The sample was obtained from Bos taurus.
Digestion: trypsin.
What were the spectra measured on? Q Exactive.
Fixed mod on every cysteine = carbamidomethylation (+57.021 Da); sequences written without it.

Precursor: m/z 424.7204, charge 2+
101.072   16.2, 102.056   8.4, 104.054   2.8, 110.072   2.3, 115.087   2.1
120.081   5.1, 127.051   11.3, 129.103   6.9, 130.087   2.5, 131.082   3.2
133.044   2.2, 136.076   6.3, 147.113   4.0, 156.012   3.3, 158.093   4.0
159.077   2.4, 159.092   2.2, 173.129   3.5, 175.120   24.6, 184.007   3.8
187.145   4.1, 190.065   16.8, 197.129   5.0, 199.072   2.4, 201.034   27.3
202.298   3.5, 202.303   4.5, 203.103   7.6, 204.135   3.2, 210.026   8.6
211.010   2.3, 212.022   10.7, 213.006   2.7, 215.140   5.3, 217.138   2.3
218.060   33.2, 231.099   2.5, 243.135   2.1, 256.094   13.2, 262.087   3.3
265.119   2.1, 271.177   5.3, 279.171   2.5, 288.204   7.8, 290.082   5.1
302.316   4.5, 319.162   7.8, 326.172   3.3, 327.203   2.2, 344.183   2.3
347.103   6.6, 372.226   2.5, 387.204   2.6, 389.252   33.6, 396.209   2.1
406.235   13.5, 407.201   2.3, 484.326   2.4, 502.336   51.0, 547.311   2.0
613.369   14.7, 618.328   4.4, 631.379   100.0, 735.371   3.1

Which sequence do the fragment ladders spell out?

The 2+ precursor ion, m/z 424.7204, has neutral mass 847.426 Da.

y ladder, starting at 19.018 for water plus a proton, read from the C-terminus:
y1 175.120: +156.102 = R
y2 288.204: +113.084 = L/I
y3 389.252: +101.048 = T
y4 502.336: +113.084 = L/I
y5 631.379: +129.043 = E
From the last y ion to the whole peptide (MH+): 217.05 = possibly C(+57.02) + G

From a start of one proton (1.007), the b ions read from the N-terminal end:
b2 218.060: +217.053 = possibly C(+57.02) + G
b3 347.103: +129.043 = E

That gives <gap 217.053>ELTLR; these steps do not settle the rest. Any L could be I.

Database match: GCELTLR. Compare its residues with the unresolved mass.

The gap of 217.053 is GC(+57.02), calculated 217.052.
The peptide's calculated mass is 847.422 Da.

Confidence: 99%
Ion assignments:
  102.056 Imm-E
  133.044 Imm-C(cam)
  158.093 y1-NH3
  175.120 y1
  187.145 internal LT-CO
  190.065 a2
  197.129 internal LT-H2O
  215.140 internal LT
  218.060 b2
  243.135 internal EL
  262.087 internal CE-CO
  271.177 y2-NH3
  288.204 y2
  290.082 internal CE
  326.172 internal ELT-H2O
  344.183 internal ELT
  347.103 b3
  372.226 y3-NH3
  387.204 y6-H2O^2
  389.252 y3
  396.209 y6^2
  484.326 y4-H2O
  502.336 y4
  613.369 y5-H2O
  631.379 y5